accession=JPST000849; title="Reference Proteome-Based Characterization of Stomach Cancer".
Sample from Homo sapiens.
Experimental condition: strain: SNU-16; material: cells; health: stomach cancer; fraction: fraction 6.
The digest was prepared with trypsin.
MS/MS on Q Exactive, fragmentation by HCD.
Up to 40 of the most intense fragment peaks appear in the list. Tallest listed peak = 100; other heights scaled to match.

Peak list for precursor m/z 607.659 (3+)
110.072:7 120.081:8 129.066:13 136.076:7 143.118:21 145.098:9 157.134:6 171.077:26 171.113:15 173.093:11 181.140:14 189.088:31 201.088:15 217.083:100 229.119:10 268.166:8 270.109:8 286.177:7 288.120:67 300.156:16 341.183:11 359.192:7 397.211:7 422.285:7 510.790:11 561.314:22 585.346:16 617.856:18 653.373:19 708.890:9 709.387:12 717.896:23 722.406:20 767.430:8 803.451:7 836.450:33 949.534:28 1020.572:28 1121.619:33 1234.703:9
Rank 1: TDAVEALTALNHYQIR(+6.02)
Confidence in the match: 99%
Modified residues: a heavy SILAC label on R16
Molecular formula: C73[13C]6H127N23O26
Bond coverage: 13 of 15
Observed mass: 1819.955 Da
What each peak is: 110.072 [H immonium]; 136.076 [Y immonium]; 143.118 [internal AV-CO]; 145.098 [internal TA-CO]; 171.113 [internal AV]; 173.093 [internal TA]; 181.140 [y1]; 189.088 [a2]; 201.088 [internal EA]; 217.083 [b2]; 229.119 [internal VE]; 268.166 [internal ALT-H2O]; 270.109 [b3-H2O]; 286.177 [internal ALT]; 288.120 [b3]; 300.156 [internal AVE]; 422.285 [y3]; 510.790 [y8++]; 561.314 [y9++]; 585.346 [y4]; 617.856 [y10++]; 653.373 [y11++]; 708.890 [y12-H2O++]; 709.387 [y12-NH3++]; 717.896 [y12++]; 722.406 [y5]; 767.430 [y13++]; 836.450 [y6]; 949.534 [y7]; 1020.572 [y8]; 1121.619 [y9]; 1234.703 [y10]